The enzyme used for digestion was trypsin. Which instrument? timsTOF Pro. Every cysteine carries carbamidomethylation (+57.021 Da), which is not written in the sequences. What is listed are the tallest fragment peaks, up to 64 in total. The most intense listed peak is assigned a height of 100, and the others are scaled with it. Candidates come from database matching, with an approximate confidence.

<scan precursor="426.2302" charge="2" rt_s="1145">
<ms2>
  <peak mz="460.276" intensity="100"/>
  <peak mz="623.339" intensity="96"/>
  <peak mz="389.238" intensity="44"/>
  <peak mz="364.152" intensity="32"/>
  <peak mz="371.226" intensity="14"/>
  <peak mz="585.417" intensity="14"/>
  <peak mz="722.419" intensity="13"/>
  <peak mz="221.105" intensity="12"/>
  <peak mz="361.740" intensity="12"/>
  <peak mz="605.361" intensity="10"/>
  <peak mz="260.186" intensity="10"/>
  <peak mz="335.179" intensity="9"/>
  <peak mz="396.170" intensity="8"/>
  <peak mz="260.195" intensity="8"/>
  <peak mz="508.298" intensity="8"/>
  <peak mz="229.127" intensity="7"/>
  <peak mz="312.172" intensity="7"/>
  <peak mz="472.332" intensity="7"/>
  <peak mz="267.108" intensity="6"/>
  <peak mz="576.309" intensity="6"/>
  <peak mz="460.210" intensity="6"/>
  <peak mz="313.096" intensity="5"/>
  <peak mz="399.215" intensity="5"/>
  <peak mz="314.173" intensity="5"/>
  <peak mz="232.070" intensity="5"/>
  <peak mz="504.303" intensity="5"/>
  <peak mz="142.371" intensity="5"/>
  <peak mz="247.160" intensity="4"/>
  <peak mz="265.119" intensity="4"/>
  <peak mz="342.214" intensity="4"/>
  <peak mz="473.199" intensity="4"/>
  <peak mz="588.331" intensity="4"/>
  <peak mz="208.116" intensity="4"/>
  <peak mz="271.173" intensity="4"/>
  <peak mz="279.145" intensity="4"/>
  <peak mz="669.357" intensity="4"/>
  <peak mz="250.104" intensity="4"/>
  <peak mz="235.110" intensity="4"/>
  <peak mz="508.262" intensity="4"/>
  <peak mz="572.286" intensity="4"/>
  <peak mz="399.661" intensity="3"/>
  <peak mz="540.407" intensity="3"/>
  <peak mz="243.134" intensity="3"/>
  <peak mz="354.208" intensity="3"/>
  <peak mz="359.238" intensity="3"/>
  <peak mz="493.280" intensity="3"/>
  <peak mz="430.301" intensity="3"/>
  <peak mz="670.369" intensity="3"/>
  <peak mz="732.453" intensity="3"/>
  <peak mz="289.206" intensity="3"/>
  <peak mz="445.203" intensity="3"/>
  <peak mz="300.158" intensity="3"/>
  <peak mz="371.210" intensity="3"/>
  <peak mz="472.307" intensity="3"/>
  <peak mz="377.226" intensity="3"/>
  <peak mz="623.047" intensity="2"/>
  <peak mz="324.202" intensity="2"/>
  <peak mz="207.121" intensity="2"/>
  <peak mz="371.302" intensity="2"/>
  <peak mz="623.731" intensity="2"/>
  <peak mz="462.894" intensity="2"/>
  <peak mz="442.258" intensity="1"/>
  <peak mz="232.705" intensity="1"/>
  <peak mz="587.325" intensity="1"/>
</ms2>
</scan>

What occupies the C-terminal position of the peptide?
Lysine, i.e. K.

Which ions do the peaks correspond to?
{"y2": 260.20, "y3": 389.24, "y4": 460.28, "y5": 623.34, "y5(2+)": 312.17, "y3-H2O": 371.23, "y4-H2O": 442.26, "b4-H2O": 445.20, "internal EL": 243.13, "internal AEL": 314.17}

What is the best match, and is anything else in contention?
EVYAELK, 0.98